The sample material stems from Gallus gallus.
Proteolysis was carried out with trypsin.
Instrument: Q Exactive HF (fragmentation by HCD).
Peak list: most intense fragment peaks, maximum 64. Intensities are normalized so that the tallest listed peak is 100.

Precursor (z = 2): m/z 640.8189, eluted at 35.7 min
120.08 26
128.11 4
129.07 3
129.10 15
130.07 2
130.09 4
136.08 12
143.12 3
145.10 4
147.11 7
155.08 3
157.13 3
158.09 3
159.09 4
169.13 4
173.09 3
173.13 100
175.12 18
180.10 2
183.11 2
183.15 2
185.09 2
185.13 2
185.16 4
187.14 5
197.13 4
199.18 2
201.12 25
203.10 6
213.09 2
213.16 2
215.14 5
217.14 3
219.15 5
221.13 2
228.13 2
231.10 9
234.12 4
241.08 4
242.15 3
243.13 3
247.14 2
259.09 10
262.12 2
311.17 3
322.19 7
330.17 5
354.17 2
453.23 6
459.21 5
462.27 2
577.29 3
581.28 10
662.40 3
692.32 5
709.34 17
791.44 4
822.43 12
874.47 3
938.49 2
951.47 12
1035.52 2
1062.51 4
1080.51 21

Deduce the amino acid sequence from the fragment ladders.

For the precursor at m/z 640.8189 in charge state 2+, the neutral mass is 1279.623 Da.

Reading from the C-terminal end, the y series starts at water plus a proton (19.018):
y1 175.12: +156.10 = R
y2 322.19: +147.07 = F
y3 453.23: +131.04 = M
y4 581.28: +128.05 = Q
y5 709.34: +128.06 = Q
y6 822.43: +113.09 = L/I
y7 951.47: +129.04 = E
y8 1080.51: +129.04 = E
MH+ minus the last y ion: 200.12 = a mass that would fit L/I + S, or T + V

We read the b series from the N-terminus, starting from a proton (1.007):
b2 201.12: +200.11 = a mass that would fit L/I + S, or T + V
b3 330.17: +129.05 = E
b4 459.21: +129.04 = E

Partial sequence: <gap 200.11>EELQQMFR. L = Leu or Ile.

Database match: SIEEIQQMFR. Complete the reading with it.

SI accounts for the 200.11 gap (calc. 200.116).
The peptide's calculated mass is 1279.623 Da.

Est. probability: 0.99
Peak identities: 120.08: imm. F | 158.09: y1-NH3 | 173.13: a2 | 175.12: y1 | 183.11: b2-H2O | 201.12: b2 | 215.14: int. IE-CO | 231.10: int. EE-CO | 241.08: int. EE-H2O | 243.13: int. IE | 259.09: int. EE | 322.19: y2 | 330.17: b3 | 453.23: y3 | 459.21: b4 | 581.28: y4 | 692.32: y5-NH3 | 709.34: y5 | 822.43: y6 | 951.47: y7 | 1062.51: y8-H2O | 1080.51: y8